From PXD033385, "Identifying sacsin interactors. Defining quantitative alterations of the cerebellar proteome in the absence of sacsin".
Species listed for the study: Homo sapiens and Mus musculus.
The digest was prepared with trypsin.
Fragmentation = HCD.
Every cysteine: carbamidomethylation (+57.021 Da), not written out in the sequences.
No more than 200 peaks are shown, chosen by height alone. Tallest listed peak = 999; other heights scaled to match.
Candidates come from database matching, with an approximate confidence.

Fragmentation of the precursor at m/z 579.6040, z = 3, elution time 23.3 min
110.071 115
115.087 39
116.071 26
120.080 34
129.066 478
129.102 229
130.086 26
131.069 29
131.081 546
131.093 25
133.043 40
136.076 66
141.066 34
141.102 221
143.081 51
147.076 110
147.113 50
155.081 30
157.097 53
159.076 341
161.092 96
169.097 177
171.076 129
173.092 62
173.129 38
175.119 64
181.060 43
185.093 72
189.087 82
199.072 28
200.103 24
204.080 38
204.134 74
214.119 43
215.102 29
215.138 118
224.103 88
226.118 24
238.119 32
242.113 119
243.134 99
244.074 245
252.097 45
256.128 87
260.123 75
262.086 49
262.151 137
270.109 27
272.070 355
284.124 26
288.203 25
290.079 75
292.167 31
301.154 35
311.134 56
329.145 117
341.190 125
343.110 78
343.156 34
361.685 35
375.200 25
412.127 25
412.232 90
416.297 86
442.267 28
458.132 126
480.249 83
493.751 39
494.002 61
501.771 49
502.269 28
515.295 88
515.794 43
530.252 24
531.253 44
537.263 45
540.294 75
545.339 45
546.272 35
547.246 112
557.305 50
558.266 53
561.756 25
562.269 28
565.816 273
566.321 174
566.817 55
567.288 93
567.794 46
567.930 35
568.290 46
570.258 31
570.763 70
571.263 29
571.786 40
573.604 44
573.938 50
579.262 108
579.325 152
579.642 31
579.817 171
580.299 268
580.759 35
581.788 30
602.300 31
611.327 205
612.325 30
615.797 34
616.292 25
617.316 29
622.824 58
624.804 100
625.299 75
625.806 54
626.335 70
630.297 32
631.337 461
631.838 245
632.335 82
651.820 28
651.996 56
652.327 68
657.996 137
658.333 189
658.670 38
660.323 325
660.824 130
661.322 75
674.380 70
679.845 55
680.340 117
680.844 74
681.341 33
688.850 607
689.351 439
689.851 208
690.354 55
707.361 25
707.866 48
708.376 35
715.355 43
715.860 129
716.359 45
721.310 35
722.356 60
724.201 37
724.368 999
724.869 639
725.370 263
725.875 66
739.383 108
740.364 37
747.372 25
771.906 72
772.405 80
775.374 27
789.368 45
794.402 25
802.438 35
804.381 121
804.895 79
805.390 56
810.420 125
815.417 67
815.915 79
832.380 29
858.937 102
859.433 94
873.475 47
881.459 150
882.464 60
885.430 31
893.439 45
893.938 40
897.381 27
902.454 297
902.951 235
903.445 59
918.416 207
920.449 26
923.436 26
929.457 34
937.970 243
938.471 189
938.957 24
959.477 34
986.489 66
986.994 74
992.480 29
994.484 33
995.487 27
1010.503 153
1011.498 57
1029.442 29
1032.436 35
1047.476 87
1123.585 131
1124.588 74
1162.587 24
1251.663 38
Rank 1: ECADMTRAQEELRK (confidence 99%)
Elemental formula: C68H117N23O26S2; Calculated mass: 1735.7982 Da; Error: -4.6 ppm; Share of listed intensity explained: 36%; Cleavages seen: 12 of 13; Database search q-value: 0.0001; Residues the ladder does not order: L12-R13
Ions assigned:
- y1-18, 129.102
- y1-17, 130.086
- imm C(cam), 133.043
- y1, 147.113
- a2, 262.086
- b2-18, 272.070
- b2, 290.079
- AQE-18 internal, 311.134
- AQE internal, 329.145
- b3-18, 343.110
- y3, 416.297
- b4-18, 458.132
- y8^2, 515.295
- y8^2 iso1, 515.794
- y4, 545.339
- y9-17^2, 557.305
- y9^2, 565.816
- y9^2 iso1, 566.321
- y9^2 iso2, 566.817
- precursor-18^3, 573.604
- precursor-18^3 iso1, 573.938
- y10-17^2, 622.824
- y10^2, 631.337
- y10^2 iso1, 631.838
- y10^2 iso2, 632.335
- y5, 674.380
- y11-18^2, 679.845
- y11-17^2, 680.340
- y11-17^2 iso1, 680.844
- y11-17^2 iso2, 681.341
- y11^2, 688.850
- y11^2 iso1, 689.351
- y11^2 iso2, 689.851
- y11^2 iso3, 690.354
- y12-17^2, 715.860
- y12-17^2 iso1, 716.359
- y12^2, 724.368
- y12^2 iso1, 724.869
- y12^2 iso2, 725.370
- y12^2 iso3, 725.875
- y6, 802.438
- y13^2, 804.381
- y7, 873.475